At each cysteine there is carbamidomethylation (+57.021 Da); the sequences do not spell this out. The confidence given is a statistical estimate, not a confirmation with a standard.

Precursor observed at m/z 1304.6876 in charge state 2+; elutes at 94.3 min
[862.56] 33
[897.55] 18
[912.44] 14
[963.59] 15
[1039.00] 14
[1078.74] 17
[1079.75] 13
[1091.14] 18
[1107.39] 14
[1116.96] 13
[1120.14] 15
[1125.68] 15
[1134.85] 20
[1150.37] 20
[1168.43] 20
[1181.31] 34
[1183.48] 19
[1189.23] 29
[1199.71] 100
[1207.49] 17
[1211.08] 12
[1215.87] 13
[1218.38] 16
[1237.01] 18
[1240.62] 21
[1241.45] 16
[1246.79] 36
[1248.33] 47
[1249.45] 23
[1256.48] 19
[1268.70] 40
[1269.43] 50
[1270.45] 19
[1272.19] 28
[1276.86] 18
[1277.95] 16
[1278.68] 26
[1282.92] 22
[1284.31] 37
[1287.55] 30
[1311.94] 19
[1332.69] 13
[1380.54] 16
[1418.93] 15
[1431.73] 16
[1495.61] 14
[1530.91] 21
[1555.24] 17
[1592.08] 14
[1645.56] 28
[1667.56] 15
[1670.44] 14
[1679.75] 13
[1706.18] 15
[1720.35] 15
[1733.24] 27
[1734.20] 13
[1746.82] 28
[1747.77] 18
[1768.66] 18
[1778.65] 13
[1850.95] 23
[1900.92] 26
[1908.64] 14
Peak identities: 862.56: y7, 1183.48: y10, 1431.73: y12, 1530.91: y13, 1199.71: y21²⁺, 1248.33: y22²⁺, 1078.74: b10, 1278.68: b12, 1746.82: b16, 963.59: b9 or y8, 1645.56: y14 or b15, 1079.75: b10 13C, 1747.77: b16 13C
Proposed peptides: {"LPPPVLQFADVTFGYTPDNLIYK": "probable, 90%"}
Elemental formula: C126H186N26O34; Calculated mass: 2607.3625 Da; Precursor mass error: -0.7 ppm; Bond coverage: 7 of 22; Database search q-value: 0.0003; Measured neutral mass: 2607.361 Da; Order not shown by the fragments: P3-D10, G14-T16, P17-K23

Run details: Protease for the digest: trypsin. Which fragmentation method? CID. Fragments were measured at unit resolution, so match them within 0.5 m/z.